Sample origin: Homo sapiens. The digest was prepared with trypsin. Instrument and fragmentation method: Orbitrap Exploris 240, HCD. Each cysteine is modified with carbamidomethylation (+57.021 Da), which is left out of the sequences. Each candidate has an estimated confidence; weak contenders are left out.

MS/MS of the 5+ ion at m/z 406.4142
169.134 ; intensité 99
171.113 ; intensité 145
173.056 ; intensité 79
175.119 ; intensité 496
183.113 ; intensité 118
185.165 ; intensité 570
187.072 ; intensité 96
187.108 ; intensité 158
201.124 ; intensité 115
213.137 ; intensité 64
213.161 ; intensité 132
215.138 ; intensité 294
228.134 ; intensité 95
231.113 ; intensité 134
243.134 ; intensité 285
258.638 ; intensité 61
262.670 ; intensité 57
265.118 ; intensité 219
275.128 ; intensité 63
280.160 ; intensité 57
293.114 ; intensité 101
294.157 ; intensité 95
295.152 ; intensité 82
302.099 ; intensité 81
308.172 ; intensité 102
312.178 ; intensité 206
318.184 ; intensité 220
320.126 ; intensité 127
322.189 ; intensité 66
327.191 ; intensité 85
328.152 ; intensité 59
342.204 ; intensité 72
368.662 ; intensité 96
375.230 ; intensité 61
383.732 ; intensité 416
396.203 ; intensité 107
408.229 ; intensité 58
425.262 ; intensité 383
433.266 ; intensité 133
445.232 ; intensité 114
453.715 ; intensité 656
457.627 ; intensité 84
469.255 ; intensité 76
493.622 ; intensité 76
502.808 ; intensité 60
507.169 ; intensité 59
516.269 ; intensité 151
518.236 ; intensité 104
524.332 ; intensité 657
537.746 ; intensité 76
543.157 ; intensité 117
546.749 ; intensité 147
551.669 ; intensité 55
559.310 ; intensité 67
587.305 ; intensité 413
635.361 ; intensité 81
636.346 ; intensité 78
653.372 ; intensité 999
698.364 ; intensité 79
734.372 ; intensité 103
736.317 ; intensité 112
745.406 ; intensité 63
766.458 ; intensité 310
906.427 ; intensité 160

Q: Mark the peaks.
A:
653.372 → y5
524.332 → y4
453.715 → b9^2
185.165 → int(VI-28)
175.119 → y1
383.732 → y6^2
587.305 → b6
425.262 → y3
766.458 → y6
215.138 → int(IE-28)
243.134 → int(IE)
318.184 → y5-18^2
312.178 → y2
906.427 → b9
516.269 → b5
546.749 → b11^2
171.113 → b2
433.266 → y7^2
213.161 → int(VI)
320.126 → int(FGD)
445.232 → b4
396.203 → b8^2
518.236 → b10^2
734.372 → b7
308.172 → b3
187.072 → int(EG)
228.134 → int(GAV)
294.157 → b6^2
327.191 → y5^2
295.152 → y2-17
302.099 → int(GDE)
635.361 → y5-18
173.056 → int(GD)
636.346 → y5-17
537.746 → b11-18^2
342.204 → int(VIE)
559.310 → a6
213.137 → y3^2
275.128 → int(HH)
258.638 → b5^2
262.670 → y4^2

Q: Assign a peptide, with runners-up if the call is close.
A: AVHHAAFGDEGAVIEVLHR
Match probability: 99%